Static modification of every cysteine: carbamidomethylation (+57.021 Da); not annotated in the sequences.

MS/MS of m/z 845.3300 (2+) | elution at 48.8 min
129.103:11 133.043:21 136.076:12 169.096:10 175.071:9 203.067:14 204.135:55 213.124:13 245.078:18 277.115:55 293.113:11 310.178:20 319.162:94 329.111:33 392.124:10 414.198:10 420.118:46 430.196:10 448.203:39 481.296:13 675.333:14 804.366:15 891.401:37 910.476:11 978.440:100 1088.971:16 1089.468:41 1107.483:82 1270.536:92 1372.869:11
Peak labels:
m/z 204.135: y2 +GK
m/z 319.162: y3 +N[Deamidated]
m/z 448.203: y4 +E
m/z 675.333: y6 +NL
m/z 804.366: y7 +E
m/z 891.401: y8 +S
m/z 978.440: y9 +S
m/z 1107.483: y10 +E
m/z 1270.536: y11 +Y
m/z 203.067: b2 +DS
m/z 420.118: b4 +GC
m/z 129.103: y1-18
m/z 430.196: y4-18
m/z 1089.468: y10-18
m/z 175.071: a2
m/z 392.124: a4
m/z 245.078: int(EN[Deamidated])
m/z 293.113: int(YE)
m/z 133.043: Imm-C(cam)
m/z 136.076: Imm-Y
Rank 1: DSGCYESSENLEN[Deamidated]GK
Est. probability: 99%
Mods: deamidation on N13
Calculated monoisotopic mass: 1688.6472 Da
Protein match: SAM and SH3 domain-containing protein 1 (SASH1, O94885)
Protein positions: 724-738

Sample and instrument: Source organism: Homo sapiens. The sample: material: cell line. The peptides come from proteins digested with trypsin. How were the ions fragmented? By HCD.